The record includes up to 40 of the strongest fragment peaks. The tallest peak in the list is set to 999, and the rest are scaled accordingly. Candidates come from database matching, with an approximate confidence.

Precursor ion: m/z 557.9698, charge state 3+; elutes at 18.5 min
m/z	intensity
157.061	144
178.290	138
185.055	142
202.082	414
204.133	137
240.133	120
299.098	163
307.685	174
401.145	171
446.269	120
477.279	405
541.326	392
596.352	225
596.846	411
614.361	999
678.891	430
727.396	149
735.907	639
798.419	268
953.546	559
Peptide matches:
1. SNNFQKPK[+114.0429]PAK[+114.0429]GK, fairly high, 85%
Modifications: a diglycine remnant of ubiquitin on K8 and a diglycine remnant of ubiquitin on K11
Mass error: +1.4 ppm
Bond coverage: 7 of 12
Precursor neutral mass: 1670.888 Da
Residues the ladder does not order: S1-N2, F4-Q5, P7-K8, P9-A10, G12-K13
Fragment ions:
204.133  y2
446.269  y3
614.361  y5
307.685  y5^2+
953.546  y7
477.279  y7^2+
541.326  y8^2+
678.891  y10^2+
735.907  y11^2+
202.082  b2
596.846  y9-17^2+
727.396  y11-17^2+
185.055  b2-17
299.098  b3-17
596.352  QKPK[+114.0429] internal

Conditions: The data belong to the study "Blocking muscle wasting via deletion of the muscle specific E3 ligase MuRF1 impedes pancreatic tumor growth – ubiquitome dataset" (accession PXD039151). The sample originates from Mus musculus. The proteins were cleaved with trypsin. MS instrument: Orbitrap Fusion Lumos | fragmentation: HCD.